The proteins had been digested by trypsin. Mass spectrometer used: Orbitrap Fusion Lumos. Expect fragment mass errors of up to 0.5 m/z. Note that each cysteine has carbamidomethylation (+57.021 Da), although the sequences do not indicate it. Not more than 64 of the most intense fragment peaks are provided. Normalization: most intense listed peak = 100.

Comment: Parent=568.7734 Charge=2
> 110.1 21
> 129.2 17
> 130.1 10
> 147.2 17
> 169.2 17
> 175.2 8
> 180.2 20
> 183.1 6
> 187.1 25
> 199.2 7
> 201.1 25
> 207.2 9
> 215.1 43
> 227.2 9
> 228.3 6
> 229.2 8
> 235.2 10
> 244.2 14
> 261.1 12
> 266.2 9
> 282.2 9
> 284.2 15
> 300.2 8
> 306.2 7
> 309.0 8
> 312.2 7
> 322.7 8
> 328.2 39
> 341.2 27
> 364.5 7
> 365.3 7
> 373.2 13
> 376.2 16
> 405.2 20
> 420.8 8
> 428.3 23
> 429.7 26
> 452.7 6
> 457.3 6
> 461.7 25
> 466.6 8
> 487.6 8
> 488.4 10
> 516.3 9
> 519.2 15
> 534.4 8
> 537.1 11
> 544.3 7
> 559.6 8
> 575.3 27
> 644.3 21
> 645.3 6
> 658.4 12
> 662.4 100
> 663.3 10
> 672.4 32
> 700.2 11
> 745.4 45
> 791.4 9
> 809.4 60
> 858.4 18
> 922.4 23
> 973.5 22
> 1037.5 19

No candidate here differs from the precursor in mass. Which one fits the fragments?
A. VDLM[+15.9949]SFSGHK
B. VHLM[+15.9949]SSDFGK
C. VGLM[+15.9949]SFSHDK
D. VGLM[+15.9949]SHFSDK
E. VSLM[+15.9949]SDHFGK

Best fit: A
Match counts for b and y ions: 14 for A, 4 for B, 3 for C, 3 for D and 7 for E.

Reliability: 0.99
Interpreted peaks: y1 (147.2); y2 (284.2); y3 (341.2); y4 (428.3); y5 (575.3); y6 (662.4); y7 (809.4); y7²⁺ (405.2); y8 (922.4); y8²⁺ (461.7); y9 (1037.5); y9²⁺ (519.2); b2 (215.1); b3 (328.2); y1-H2O (129.2); y2-H2O (266.2); y6-H2O (644.3); y7-H2O (791.4); y8-H2O²⁺ (452.7); b4-H2O (457.3); b5-H2O (544.3); a2 (187.1); a3 (300.2); imm H (110.1); y6 M+1 (663.3)